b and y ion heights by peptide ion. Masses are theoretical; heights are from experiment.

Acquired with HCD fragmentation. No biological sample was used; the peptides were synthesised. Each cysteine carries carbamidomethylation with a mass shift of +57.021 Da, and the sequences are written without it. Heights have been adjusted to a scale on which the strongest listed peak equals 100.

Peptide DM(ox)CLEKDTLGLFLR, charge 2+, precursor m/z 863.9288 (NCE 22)
175.119 5 y1+
423.100 9 b3+
435.271 11 y3+
536.184 4 b4+
605.377 9 y5+
665.227 13 b5+
732.898 17 y12++
793.322 3 b6+
806.415 100 y13++
819.509 18 y7+
908.349 12 b7+
934.536 13 y8+
1062.631 19 y9+
1122.481 3 b9+
1191.673 13 y10+
1304.757 5 y11+
1464.788 3 y12+

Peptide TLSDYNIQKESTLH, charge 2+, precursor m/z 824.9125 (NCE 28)
156.077 100 y1+
215.139 34 b2+
269.161 18 y2+
302.171 5 b3+
370.208 6 y3+
417.198 12 b4+
457.241 15 y4+
535.285 4 y9++
580.261 4 b5+
586.283 15 y5+
596.796 2 b10++
616.817 23 y10++
674.331 13 y11++
690.836 1 b12++
694.304 7 b6+
714.378 19 y6+
717.847 63 y12++
774.389 9 y13++
807.388 20 b7+
842.437 25 y7+
935.447 4 b8+
955.521 18 y8+
1063.542 1 b9+
1069.564 20 y9+
1192.584 7 b10+
1232.627 9 y10+
1279.616 7 b11+
1347.654 6 y11+
1380.664 4 b12+
1434.686 19 y12+
1493.748 11 b13+

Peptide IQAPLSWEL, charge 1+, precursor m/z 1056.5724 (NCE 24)
242.150 2 b2+
313.187 4 b3+
410.240 4 b4+
447.224 1 y3+
523.324 12 b5+
534.256 3 y4+
610.356 16 b6+
744.393 100 y6+
796.435 36 b7+
815.430 51 y7+
925.478 34 b8+
943.488 3 y8+

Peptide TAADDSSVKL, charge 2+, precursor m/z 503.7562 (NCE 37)
132.102 4 y1+
173.092 100 b2+
244.129 6 b3+
260.197 72 y2+
359.156 2 b4+
359.265 13 y3+
446.297 8 y4+
474.183 2 b5+
533.329 17 y5+
648.356 16 y6+
763.383 21 y7+
834.420 42 y8+
905.457 10 y9+

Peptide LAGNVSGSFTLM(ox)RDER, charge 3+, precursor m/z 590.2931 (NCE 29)
175.119 16 y1+
185.128 31 b2+
242.150 7 b3+
304.162 26 y2+
356.193 9 b4+
455.261 6 b5+
542.266 2 y8++
575.290 4 y4+
585.782 5 y9++
614.293 28 y10++
657.809 86 y11++
675.845 10 b13++
707.343 27 y12++
733.359 4 b14++
764.365 11 y13++
792.875 100 y14++
797.880 2 b15++
828.394 53 y15++

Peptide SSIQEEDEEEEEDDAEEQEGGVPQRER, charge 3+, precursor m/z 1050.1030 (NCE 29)
175.071 3 b2+
175.119 9 y1+
343.191 32 y5++
416.214 13 b4+
449.746 21 y8++
514.268 11 y9++
545.257 16 b5+
578.297 14 y10++
642.818 15 y11++
674.299 6 b6+
685.374 6 y5+
707.339 15 y12++
742.858 57 y13++
789.326 8 b7+
800.372 52 y14++
857.885 23 y15++
898.485 8 y8+
918.369 3 b8+
922.406 40 y16++
986.928 55 y17++
1051.449 81 y18++
1115.970 65 y19++
1180.491 66 y20++
1238.005 100 y21++
1302.526 100 y22++
1367.047 99 y23++
1423.074 26 b25++
1431.077 7 y24++
1484.709 5 y13+

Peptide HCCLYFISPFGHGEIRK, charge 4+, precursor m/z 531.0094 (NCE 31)
147.113 9 y1+
298.097 5 b2+
347.526 10 y9+++
367.641 4 b5++
370.214 4 y6++
376.537 5 y10+++
398.725 6 y7++
416.298 7 y3+
441.175 4 b6++
458.127 21 b3+
472.259 12 y8++
520.785 87 y9++
555.303 9 y14+++
564.301 100 y10++
571.212 50 b4+
602.362 9 y5+
620.844 32 y11++
694.378 34 y12++
734.275 45 b5+
739.421 6 y6+
775.909 5 y13++
796.442 12 y7+
881.343 23 b6+
943.511 7 y8+
1040.564 6 y9+
1127.596 3 y10+

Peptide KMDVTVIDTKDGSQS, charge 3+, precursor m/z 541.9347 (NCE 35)
106.050 62 y1+
260.143 4 b2+
288.147 4 b5++
361.669 4 y7++
375.170 14 b3+
474.238 27 b4+
575.286 48 b5+
621.284 21 y6+
674.354 100 b6+
722.332 25 y7+
787.438 13 b7+
837.358 39 y8+
902.465 13 b8+
950.443 10 y9+

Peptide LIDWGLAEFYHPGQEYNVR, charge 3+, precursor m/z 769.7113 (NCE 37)
175.119 8 y1+
227.175 15 b2+
274.187 2 y2+
342.202 15 b3+
388.230 2 y3+
481.738 6 y8++
528.282 1 b4+
550.268 7 y9++
551.294 11 y4+
585.303 2 b5+
631.799 1 y10++
680.336 4 y5+
705.333 3 y11++
769.855 2 y12++
805.373 4 y13++
808.395 3 y6+
861.915 1 y14++
865.416 13 y7+
890.426 4 y15++
960.452 1 b16++
962.469 100 y8+
983.466 2 y16++
1040.979 1 y17++
1099.528 19 y9+
1262.591 11 y10+
1409.660 6 y11+
1538.702 3 y12+
1609.739 3 y13+
1779.845 1 y15+

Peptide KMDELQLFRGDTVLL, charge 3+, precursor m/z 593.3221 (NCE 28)
132.102 30 y1+
245.186 24 y2+
260.143 1 b2+
373.181 1 b6++
375.170 1 b3+
504.212 1 b4+
581.308 1 b9++
617.296 2 b5+
667.332 5 b11++
717.856 32 b12++
767.390 100 b13++
823.932 48 b14++
858.439 1 b7+
920.520 1 y8+

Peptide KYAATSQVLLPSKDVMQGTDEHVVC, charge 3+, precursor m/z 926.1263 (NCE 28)
179.048 100 y1+
278.117 26 y2+
292.166 11 b2+
514.244 12 y4+
622.320 7 b6+
643.287 13 y5+
750.378 17 b7+
751.914 25 b14++
849.446 37 b8+
851.382 35 y15++
907.924 23 y16++
916.383 22 y8+
962.531 44 b9+
1067.546 16 b20++
1075.615 71 b10+
1121.546 10 y20++
1132.067 17 b21++
1175.482 25 y10+
1200.597 19 b22++
1243.107 21 y23++
1324.638 12 y24++
1389.577 14 y12+
1701.757 27 y15+

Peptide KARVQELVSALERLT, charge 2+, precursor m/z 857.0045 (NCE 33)
120.066 3 y1+
233.150 5 y2+
356.240 15 b3+
389.251 26 y3+
455.309 5 b4+
462.785 2 b8++
506.301 7 b9++
518.293 2 y4+
541.819 13 b10++
583.367 5 b5+
598.362 7 b11++
631.377 2 y5+
662.883 6 b12++
702.414 4 y6+
712.410 15 b6+
740.933 100 b13++
757.438 13 y13++
789.446 17 y7+
792.957 8 y14++
797.475 32 b14++
825.494 8 b7+
888.515 11 y8+
924.562 14 b8+
1001.599 18 y9+
1011.595 5 b9+
1082.632 14 b10+
1130.642 8 y10+
1195.716 8 b11+
1258.700 10 y11+
1324.758 11 b12+
1357.769 10 y12+

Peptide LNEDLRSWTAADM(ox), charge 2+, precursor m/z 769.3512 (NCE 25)
166.053 70 y1+
228.134 18 b2+
281.080 100 y2+
352.117 50 y3+
357.177 5 b3+
423.154 31 y4+
472.204 7 b4+
524.202 20 y5+
558.278 3 b9++
585.288 5 b5+
593.796 5 b10++
629.315 3 b11++
655.788 2 y11++
686.828 20 b12++
710.281 3 y6+
712.809 2 y12++
741.389 13 b6+
797.313 4 y7+
828.421 6 b7+
953.415 8 y8+
1014.500 26 b8+
1066.499 7 y9+
1115.548 30 b9+
1181.526 8 y10+
1186.585 45 b10+
1257.622 54 b11+
1310.568 10 y11+
1372.649 25 b12+
1424.611 2 y12+